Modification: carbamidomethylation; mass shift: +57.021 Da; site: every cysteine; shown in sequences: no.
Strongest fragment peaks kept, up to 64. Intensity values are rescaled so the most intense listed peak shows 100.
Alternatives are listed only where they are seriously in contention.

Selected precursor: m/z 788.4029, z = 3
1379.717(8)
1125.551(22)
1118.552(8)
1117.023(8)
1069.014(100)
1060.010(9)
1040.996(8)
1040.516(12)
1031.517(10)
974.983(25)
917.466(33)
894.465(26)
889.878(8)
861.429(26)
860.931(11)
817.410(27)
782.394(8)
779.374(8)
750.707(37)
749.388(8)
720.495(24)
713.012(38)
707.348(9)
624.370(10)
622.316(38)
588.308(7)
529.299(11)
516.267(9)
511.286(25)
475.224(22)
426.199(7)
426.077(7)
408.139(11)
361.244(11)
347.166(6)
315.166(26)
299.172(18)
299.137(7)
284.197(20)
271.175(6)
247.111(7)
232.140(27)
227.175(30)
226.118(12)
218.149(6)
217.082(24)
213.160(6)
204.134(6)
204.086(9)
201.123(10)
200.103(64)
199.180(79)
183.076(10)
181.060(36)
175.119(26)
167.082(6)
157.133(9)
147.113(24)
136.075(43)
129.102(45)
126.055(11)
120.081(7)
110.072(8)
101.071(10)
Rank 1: ILGMDLSHGGHLTHGSKPSFSGK
Match probability: 99%
Other contenders: none
PTMs: none; Molecular formula: C103H163N31O31S; Monoisotopic mass: 2362.1852 Da; Precursor mass error: +0.7 ppm; Intensity explained: 52%; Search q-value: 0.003; Observed mass: 2362.187 Da; Order taken from the database: H8-H11, L12-T13, G15-K17, P18-S21
Explained peaks: 1069.014 = y_21²⁺, 199.180 = a_2, 129.102 = y_1-H2O, 622.316 = y_6, 713.012 = y_21³⁺, 750.707 = y_22³⁺, 917.466 = y_18²⁺, 227.175 = b_2, 817.410 = y_16²⁺, 894.465 = y_9, 974.983 = y_19²⁺, 147.113 = y_1, 1125.551 = y_22²⁺, 284.197 = b_3, 1040.516 = y_20²⁺, 860.931 = y_17²⁺, 201.123 = int LS, 1031.517 = y_10, 1060.010 = y_21-H2O²⁺, 516.267 = y_10²⁺, 110.072 = immonium H, 782.394 = parent-H2O³⁺, 1118.552 = b_11, 120.081 = immonium F, 204.134 = y_2

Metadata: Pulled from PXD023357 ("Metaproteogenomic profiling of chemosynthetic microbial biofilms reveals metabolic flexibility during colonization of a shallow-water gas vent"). Sample details: organism: microbial mat metagenome (Epsilon- and Gammaproteobacteria); material: filamentous microbial biofilm; setting: shallow-water marine gas vent, about 3 m depth; extract: total protein, Laemmli buffer and urea, in-gel trypsin digest; method: label-free nanoLC-MS/MS, C18, Q Exactive HF, data-dependent acquisition. Protease: trypsin.